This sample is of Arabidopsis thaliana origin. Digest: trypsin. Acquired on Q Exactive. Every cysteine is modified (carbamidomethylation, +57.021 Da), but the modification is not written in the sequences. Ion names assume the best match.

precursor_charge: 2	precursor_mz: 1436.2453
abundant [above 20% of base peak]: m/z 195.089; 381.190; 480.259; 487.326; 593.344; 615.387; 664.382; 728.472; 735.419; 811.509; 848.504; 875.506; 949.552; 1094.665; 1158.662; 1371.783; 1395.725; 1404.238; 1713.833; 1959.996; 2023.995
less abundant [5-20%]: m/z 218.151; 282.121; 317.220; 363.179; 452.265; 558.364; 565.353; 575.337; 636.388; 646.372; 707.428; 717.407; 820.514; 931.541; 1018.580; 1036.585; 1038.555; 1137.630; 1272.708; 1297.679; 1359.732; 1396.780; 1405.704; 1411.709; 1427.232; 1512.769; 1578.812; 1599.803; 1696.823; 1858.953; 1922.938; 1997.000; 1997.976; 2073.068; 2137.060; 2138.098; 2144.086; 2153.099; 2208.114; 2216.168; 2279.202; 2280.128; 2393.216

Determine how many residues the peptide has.
Peptide length = 29 residues.

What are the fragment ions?
- 218.151: y2
- 317.220: y3
- 487.326: y5
- 558.364: y6
- 615.387: y7
- 728.472: y8
- 875.506: y9
- 1158.662: y12
- 1272.708: y13
- 1359.732: y14
- 1922.938: y19
- 2023.995: y20
- 2137.060: y21
- 2208.114: y22
- 195.089: b2
- 282.121: b3
- 381.190: b4
- 480.259: b5
- 593.344: b6
- 664.382: b7
- 735.419: b8
- 848.504: b9
- 949.552: b10
- 1036.585: b11
- 1411.709: b14
- 1512.769: b15
- 1599.803: b16
- 1713.833: b17
- 1997.000: b20
- 811.509: y9-CH4SO
- 1094.665: y12-CH4SO
- 1396.780: y15-CH4SO
- 1858.953: y19-CH4SO
- 1959.996: y20-CH4SO
- 2073.068: y21-CH4SO
- 363.179: b4-H2O
- 575.337: b6-H2O
- 646.372: b7-H2O
- 717.407: b8-H2O
- 931.541: b10-H2O
- 1018.580: b11-H2O
- 452.265: a5
- 565.353: a6
- 636.388: a7
- 707.428: a8
- 820.514: a9
- 1427.232: precursor-H2O²⁺

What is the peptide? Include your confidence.
1. HGSVVIAAITSCTNTSNPSVM(+15.99)LGAGLVAK (confidence 0.99)

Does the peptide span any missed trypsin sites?
No missed cleavages.

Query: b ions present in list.
b2, b3, b4, b5, b6, b7, b8, b9, b10, b11, b14, b15, b16, b17 and b20.

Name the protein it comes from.
Aconitate hydratase 3, mitochondrial (ACO3, Q9SIB9), residues 522 to 550; number of other genes with the same peptide: 1.

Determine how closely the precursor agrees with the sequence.
The computed m/z is 1436.2388; the error is therefore +4.5 ppm.